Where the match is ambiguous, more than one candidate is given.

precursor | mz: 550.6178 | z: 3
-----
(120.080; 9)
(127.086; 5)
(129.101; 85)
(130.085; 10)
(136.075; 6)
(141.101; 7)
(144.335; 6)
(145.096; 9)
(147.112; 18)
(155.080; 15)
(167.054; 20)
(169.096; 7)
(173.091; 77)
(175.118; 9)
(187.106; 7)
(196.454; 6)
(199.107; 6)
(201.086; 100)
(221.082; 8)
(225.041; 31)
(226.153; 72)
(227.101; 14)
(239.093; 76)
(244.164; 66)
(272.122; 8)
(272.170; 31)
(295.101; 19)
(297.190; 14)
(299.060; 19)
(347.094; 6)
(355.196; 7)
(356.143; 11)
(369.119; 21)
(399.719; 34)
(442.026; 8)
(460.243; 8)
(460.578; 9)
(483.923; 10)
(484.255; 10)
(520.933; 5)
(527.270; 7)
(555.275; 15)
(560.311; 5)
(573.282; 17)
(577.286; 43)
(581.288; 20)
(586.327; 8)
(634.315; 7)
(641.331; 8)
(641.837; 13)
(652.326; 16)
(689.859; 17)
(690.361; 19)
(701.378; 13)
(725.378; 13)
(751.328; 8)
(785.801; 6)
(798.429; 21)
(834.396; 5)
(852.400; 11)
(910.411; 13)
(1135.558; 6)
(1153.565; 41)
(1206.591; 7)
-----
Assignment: AEAPKPEEPKAEEPK
Estimated confidence: 0.99
Calculated monoisotopic mass: 1648.8308 Da
Precursor error: +0.5 ppm
Cleavages seen: 10 of 14
Protein: Zgc:174935 (zgc:174935, A0A671WX05)
Observed mass: 1648.832 Da
Fragment assignments:
-----
(120.080; 9) ?
(127.086; 5) ?
(129.101; 85) y1-H2O
(130.085; 10) y1-NH3
(136.075; 6) ?
(141.101; 7) internal-AP-CO
(144.335; 6) ?
(145.096; 9) ?
(147.112; 18) y1
(155.080; 15) ?
(167.054; 20) ?
(169.096; 7) internal-AP
(173.091; 77) a2
(175.118; 9) ?
(187.106; 7) y3++
(196.454; 6) ?
(199.107; 6) internal-PE-CO
(201.086; 100) b2
(221.082; 8) ?
(225.041; 31) ?
(226.153; 72) y2-H2O
(227.101; 14) internal-PE
(239.093; 76) ?
(244.164; 66) y2
(272.122; 8) b3
(272.170; 31) ?
(295.101; 19) ?
(297.190; 14) internal-APK
(299.060; 19) ?
(347.094; 6) ?
(355.196; 7) y3-H2O
(356.143; 11) internal-PEE
(369.119; 21) ?
(399.719; 34) y7++
(442.026; 8) ?
(460.243; 8) y12+++
(460.578; 9) y12+++ isotope
(483.923; 10) y13+++
(484.255; 10) y13+++ isotope
(520.933; 5) ?
(527.270; 7) ?
(555.275; 15) y5-H2O
(560.311; 5) ?
(573.282; 17) y5
(577.286; 43) y10++
(581.288; 20) internal-PKPEE
(586.327; 8) ?
(634.315; 7) ?
(641.331; 8) y11++
(641.837; 13) y11++ isotope
(652.326; 16) internal-PEEPKA
(689.859; 17) y12++
(690.361; 19) y12++ isotope
(701.378; 13) y6
(725.378; 13) y13++
(751.328; 8) ?
(785.801; 6) ?
(798.429; 21) y7
(834.396; 5) b8-H2O
(852.400; 11) b8
(910.411; 13) ?
(1135.558; 6) y10-H2O
(1153.565; 41) y10
(1206.591; 7) ?
-----

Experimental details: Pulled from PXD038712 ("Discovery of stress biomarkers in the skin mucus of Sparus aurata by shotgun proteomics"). The sample derives from Sparus aurata. Conditions of this sample: material: skin mucus; treatment: hypoxia. The digesting enzyme was trypsin. Acquisition instrument: Q Exactive.